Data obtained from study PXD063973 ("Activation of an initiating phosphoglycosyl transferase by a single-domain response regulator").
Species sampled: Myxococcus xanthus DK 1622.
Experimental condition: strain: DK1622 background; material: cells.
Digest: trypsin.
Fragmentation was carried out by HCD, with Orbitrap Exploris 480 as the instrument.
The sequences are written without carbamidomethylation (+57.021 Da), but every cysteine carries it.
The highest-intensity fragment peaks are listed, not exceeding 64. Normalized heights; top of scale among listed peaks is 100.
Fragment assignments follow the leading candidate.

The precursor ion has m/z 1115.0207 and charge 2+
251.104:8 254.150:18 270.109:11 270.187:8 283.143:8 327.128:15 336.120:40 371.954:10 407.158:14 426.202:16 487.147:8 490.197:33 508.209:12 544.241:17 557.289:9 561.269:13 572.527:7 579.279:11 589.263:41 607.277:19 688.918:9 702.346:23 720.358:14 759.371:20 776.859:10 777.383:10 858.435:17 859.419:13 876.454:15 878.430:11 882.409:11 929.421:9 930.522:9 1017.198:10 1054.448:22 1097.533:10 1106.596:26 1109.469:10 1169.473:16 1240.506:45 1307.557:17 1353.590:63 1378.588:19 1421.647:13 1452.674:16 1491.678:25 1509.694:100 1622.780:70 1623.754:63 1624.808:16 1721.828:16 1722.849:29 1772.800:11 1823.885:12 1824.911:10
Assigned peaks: 1509.69 -> y14, 1622.78 -> y15, 1353.59 -> y12, 1240.51 -> y11, 589.26 -> b6-H2O, 336.12 -> b3, 490.20 -> b5-H2O, 1491.68 -> y14-H2O, 702.35 -> b7-H2O, 1054.45 -> y9, 759.37 -> b8-H2O, 607.28 -> b6, 858.44 -> b9-H2O, 1721.83 -> y16, 1169.47 -> y10, 1452.67 -> y13, 876.45 -> b9, 407.16 -> b4, 720.36 -> b7, 508.21 -> b5, 882.41 -> y7, 579.28 -> a6, 777.38 -> b8, 251.10 -> int YS
Best match: YGDATVLGVLADGDHYSYEAL
Assignment confidence: 99%
Calculated mass: 2228.0273 Da
Precursor mass error: -0.2 ppm
Matched intensity: 60%
Bond coverage: 11 of 20
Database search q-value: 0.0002
Protein's organism: Myxococcus xanthus
Termini: one end was not made by the enzyme